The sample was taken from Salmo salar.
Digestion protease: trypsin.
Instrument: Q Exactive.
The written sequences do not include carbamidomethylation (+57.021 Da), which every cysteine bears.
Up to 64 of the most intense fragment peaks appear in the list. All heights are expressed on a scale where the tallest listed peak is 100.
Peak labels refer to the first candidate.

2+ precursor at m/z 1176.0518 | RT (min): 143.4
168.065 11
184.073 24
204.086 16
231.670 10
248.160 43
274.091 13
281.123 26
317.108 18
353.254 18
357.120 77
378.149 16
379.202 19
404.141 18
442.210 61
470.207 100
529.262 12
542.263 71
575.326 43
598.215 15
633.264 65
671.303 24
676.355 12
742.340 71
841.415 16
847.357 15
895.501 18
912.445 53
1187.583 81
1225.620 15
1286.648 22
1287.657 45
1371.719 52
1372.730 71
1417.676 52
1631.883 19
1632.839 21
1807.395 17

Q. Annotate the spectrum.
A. 248.16 (y2 +TK), 379.20 (y3 +M), 542.26 (y4 +Y), 671.30 (y5 +E), 742.34 (y6 +A), 841.42 (y7 +V), 912.45 (y8 +A), 1187.58 (y10 +FQ), 1286.65 (y11 +V), 1417.68 (y12 +M), 317.11 (b4), 404.14 (b5 +S)

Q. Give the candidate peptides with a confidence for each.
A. GGDSSTQSTIMVFQAVAEYMTK (confident)

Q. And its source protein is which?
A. Complement C3 isoform X1 (LOC106564830, A0A1S3L7F1), residues 1253 to 1274.

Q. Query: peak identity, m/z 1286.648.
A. The ion at m/z 1286.648 is y11, corresponding to the last 11 residues (VFQAVAEYMTK), charge 1+.

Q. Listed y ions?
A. y2, y3, y4, y5, y6, y7, y8, y10, y11 and y12.